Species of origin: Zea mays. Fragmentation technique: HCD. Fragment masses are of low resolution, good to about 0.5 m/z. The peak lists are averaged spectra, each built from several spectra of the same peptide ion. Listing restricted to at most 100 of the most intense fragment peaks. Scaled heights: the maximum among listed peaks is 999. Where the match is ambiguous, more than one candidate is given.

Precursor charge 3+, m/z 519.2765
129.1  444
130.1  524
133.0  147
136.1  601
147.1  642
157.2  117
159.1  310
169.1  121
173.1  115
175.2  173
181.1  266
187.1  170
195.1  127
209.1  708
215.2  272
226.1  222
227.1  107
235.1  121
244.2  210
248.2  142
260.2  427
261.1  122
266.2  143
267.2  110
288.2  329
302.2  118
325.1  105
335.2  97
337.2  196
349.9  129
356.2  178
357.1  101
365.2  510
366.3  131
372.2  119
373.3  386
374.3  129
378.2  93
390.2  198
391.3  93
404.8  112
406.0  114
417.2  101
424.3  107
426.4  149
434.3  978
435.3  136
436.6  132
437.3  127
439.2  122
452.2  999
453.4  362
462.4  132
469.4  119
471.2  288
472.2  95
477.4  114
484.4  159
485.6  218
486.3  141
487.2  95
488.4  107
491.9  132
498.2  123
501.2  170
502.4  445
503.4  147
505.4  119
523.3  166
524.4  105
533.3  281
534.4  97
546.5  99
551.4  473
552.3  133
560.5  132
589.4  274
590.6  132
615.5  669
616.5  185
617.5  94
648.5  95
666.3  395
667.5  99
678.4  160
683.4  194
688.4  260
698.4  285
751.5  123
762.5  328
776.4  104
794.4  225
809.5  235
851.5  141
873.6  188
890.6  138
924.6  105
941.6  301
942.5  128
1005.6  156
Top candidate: HAGVSVDQM(ox)LEILK
Chance of being right: 99%
Modified residues: oxidation on M9
Theoretical neutral mass: 1554.8076 Da
Intensity explained: 50%
Residues whose order the peaks leave open: H1-A2
Peaks accounted for: 147.1 is y1, 260.2 is y2, 373.3 is y3, 502.4 is y4, 615.5 is y5, 762.5 is y6, 1005.6 is y8, 209.1 is b2, 266.2 is b3, 365.2 is b4, 452.2 is b5, 551.4 is b6, 666.3 is b7, 794.4 is b8, 941.6 is b9, 471.2 is b9(2+), 129.1 is y1-H2O, 484.4 is y4-H2O, 248.2 is b3-H2O, 434.3 is b5-H2O, 533.3 is b6-H2O, 776.4 is b8-H2O, 424.3 is a5, 523.3 is a6, 366.3 is b4+i, 374.3 is y3+i, 435.3 is b5-H2O+i, 453.4 is b5+i, 534.4 is b6-H2O+i, 552.3 is b6+i, 616.5 is y5+i, 667.5 is b7+i, 942.5 is b9+i